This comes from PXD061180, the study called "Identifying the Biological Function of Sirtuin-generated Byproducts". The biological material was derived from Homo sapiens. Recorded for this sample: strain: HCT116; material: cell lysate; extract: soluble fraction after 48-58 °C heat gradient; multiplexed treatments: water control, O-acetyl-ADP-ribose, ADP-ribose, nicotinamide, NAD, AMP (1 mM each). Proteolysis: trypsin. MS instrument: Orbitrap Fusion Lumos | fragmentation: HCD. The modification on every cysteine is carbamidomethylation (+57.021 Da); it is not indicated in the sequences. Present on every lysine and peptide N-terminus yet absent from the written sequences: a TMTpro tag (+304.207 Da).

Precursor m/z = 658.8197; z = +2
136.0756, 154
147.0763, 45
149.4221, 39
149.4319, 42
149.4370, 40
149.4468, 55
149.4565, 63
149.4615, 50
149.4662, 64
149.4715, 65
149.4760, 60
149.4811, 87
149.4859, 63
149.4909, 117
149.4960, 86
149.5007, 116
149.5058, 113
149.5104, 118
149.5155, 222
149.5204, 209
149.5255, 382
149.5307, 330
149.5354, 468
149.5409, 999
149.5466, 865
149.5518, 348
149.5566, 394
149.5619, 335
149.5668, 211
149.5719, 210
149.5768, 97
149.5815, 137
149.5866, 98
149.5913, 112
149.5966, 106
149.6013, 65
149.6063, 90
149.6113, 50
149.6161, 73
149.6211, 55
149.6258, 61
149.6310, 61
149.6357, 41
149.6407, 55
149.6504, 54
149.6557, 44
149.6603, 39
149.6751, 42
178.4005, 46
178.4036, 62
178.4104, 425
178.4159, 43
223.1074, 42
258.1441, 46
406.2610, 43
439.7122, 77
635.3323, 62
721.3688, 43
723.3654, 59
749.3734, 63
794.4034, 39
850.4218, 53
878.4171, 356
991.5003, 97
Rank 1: DNTNEIYSG
Certainty: toss-up
Precursor neutral mass: 1315.625 Da
Ions assigned:
* 635.3323 = b3
* 749.3734 = b4
* 878.4171 = b5
* 991.5003 = b6
* 850.4218 = a5
* 136.0756 = imm Y